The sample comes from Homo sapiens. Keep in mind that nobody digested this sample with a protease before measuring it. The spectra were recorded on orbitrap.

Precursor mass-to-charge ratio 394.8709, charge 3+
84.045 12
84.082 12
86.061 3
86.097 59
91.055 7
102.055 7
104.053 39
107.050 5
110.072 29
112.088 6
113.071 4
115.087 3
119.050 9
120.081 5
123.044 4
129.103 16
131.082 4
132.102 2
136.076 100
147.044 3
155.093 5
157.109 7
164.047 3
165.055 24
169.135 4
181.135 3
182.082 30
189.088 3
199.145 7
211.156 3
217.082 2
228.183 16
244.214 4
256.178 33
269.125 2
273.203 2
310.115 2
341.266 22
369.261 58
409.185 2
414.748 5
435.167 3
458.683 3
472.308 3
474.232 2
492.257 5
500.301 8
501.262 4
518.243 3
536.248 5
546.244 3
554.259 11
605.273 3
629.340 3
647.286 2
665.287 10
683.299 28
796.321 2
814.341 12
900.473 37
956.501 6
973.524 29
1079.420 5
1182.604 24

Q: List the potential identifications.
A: RVIMERDTY
Reliability: confident

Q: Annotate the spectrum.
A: [(182.082, "y1"), (554.259, "y4"), (683.299, "y5"), (814.341, "y6"), (256.178, "b2"), (369.261, "b3"), (500.301, "b4"), (629.340, "b5"), (900.473, "b7"), (501.262, "b8(2+)"), (536.248, "y4-H2O"), (665.287, "y5-H2O"), (796.321, "y6-H2O"), (120.081, "b2-NH3(2+)"), (492.257, "b8-H2O(2+)"), (228.183, "a2"), (341.266, "a3"), (472.308, "a4"), (189.088, "internal DT-CO"), (217.082, "internal DT"), (84.045, "imm(E-H2O)"), (86.097, "imm(L/I)"), (102.055, "imm(E)"), (104.053, "imm(M)"), (112.088, "imm(R-NH3)"), (136.076, "imm(Y)")]